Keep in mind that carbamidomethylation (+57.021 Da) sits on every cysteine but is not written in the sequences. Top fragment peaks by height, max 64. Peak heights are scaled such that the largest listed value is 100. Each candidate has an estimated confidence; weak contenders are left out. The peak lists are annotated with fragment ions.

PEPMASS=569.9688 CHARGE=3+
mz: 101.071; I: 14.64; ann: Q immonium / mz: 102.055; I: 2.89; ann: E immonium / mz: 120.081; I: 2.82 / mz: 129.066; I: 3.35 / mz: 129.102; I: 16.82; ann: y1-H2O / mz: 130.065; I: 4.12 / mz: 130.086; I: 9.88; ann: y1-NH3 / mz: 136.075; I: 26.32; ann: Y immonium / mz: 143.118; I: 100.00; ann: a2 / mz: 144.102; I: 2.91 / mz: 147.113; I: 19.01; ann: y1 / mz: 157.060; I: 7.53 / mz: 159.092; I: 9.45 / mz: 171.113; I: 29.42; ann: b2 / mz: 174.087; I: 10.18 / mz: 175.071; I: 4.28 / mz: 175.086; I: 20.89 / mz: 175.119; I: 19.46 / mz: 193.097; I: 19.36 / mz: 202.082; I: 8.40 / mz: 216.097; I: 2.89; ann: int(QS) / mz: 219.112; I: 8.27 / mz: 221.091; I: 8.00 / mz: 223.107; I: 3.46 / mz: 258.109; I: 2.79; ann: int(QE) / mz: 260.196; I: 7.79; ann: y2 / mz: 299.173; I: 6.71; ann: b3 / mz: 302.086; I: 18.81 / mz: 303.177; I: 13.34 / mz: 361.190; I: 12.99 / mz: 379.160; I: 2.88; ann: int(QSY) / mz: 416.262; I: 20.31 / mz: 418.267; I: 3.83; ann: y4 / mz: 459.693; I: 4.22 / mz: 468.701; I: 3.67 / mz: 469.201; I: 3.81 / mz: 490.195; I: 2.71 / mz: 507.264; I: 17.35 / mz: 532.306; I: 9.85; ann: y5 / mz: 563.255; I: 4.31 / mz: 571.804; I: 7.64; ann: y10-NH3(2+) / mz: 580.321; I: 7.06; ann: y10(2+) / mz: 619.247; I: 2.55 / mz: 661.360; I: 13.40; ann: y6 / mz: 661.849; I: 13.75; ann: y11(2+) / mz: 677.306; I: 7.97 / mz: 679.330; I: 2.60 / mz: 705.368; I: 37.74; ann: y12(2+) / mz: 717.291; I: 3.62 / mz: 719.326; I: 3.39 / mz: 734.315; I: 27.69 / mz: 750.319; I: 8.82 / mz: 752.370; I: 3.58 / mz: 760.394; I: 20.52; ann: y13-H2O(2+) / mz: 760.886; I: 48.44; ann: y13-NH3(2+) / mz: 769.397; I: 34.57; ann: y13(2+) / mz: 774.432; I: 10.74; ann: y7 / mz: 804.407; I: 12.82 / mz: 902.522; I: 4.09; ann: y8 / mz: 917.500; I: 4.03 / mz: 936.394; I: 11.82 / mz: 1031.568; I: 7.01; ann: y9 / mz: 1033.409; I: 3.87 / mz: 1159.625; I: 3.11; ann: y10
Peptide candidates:
  AVQSYQEKIENGTIK: 0.99
Formula: C74H122N20O26; Monoisotopic mass: 1706.8839 Da; Precursor mass error: +0.4 ppm; Matched intensity: 59%; Observed mass: 1706.885 Da

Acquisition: Experimental condition: organism: Liquorilactobacillus hordei; strain: TMW 1.1822; material: whole culture cells; treatment: none (single culture); time: 10 hour; medium: water kefir medium. Protein cleavage by trypsin. Instrument: Q Exactive HF; fragmentation: HCD.